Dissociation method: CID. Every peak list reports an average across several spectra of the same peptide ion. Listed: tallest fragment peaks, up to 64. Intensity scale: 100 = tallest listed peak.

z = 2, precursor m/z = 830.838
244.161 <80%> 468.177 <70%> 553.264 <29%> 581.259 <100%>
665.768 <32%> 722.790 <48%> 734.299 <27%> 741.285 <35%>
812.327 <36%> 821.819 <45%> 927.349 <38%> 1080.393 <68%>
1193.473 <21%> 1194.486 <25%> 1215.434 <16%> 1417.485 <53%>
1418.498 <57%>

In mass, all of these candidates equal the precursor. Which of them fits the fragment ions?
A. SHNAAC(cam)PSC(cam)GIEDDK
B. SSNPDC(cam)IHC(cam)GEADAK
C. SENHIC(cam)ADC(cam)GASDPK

Answer: C (SENHIC(cam)ADC(cam)GASDPK).

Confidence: 99%
Assignments:
244.161  y2
468.177  b4
553.264  a5
581.259  b5
665.768  y12++
722.790  y13++
734.299  y7
741.285  b6
812.327  b7
821.819  prec-H2O++
927.349  b8
1080.393  y10
1193.473  y11
1194.486  y11 M+1
1215.434  b11
1417.485  b13
1418.498  b13 M+1